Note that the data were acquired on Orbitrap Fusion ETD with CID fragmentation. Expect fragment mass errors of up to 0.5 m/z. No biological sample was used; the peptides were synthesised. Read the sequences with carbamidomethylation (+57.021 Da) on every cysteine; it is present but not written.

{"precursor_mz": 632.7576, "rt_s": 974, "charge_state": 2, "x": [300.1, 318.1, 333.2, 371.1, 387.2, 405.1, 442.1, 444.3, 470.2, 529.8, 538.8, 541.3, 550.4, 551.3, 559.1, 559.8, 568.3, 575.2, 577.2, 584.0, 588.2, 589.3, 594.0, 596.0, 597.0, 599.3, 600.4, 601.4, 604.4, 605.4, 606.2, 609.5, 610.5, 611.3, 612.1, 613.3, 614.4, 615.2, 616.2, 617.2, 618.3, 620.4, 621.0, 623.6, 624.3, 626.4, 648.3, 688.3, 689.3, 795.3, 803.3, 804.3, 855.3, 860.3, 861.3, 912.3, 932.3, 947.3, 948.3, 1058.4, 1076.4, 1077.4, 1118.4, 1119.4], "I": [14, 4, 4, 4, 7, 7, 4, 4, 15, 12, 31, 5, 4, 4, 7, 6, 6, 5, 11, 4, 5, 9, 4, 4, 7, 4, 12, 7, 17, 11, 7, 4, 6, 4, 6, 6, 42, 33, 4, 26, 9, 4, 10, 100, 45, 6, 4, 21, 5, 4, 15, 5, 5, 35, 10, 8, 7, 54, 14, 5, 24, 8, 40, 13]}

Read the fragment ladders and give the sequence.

The neutral mass is 1263.501 Da for the 2+ precursor at m/z 632.7576.

y series, read from the C-terminus, beginning at water plus a proton (19.018):
y ion 333.2: +314.2 = a gap that may be K/Q + W (this step gives no order)
y ion 470.2: +137.0 = H
y ion 617.2: +147.0 = F
y ion 688.3: +71.1 = A
y ion 803.3: +115.0 = D
y ion 860.3: +57.0 = G
y ion 947.3: +87.0 = S
y ion 1076.4: +129.1 = E
Final y -> MH+: 188.1 = a gap that may be G + M, or S + T (this step gives no order)

From the N-terminus, the b series, with one proton (1.007) as its origin:
b ion 318.1: +317.1 = a gap that may be M + W (this step gives no order)
b ion 405.1: +87.0 = S
b ion 577.2: +172.1 = a gap that may be A + T, or D + G (this step gives no order)
b ion 648.3: +71.1 = A
b ion 795.3: +147.0 = F
b ion 932.3: +137.0 = H
b ion 1118.4: +186.1 = a gap that may be W, or A + D, or E + G, or S + V (this step gives no order)
How far from the last b ion to MH+ minus water? 128.1 = K/Q

That gives [gap 188.1]ESGDAFH[gap 186.1](K/Q); these steps do not settle the rest.

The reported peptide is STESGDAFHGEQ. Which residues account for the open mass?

- ST: calculated 188.080, observed 188.1
- GE: calculated 186.064, observed 186.1
The peptide's calculated mass is 1263.500 Da.

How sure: 0.99
Labelled peaks:
623.6: precursor-H2O²⁺
947.3: y9
1118.4: b11
860.3: y8
538.8: y10²⁺
617.2: y5
1076.4: y10
688.3: y6
470.2: y4
803.3: y7
948.3: y9 isotope
300.1: b3-H2O
1119.4: b11 isotope
529.8: y10-H2O²⁺
577.2: b6
861.3: y8 isotope
589.3: y11²⁺
618.3: y5 isotope
1077.4: y10 isotope
932.3: b9
387.2: b4-H2O
559.1: b6-H2O
405.1: b4
689.3: y6 isotope
804.3: y7 isotope
1058.4: y10-H2O
648.3: b7
795.3: b8
318.1: b3
333.2: y3
599.3: y5-H2O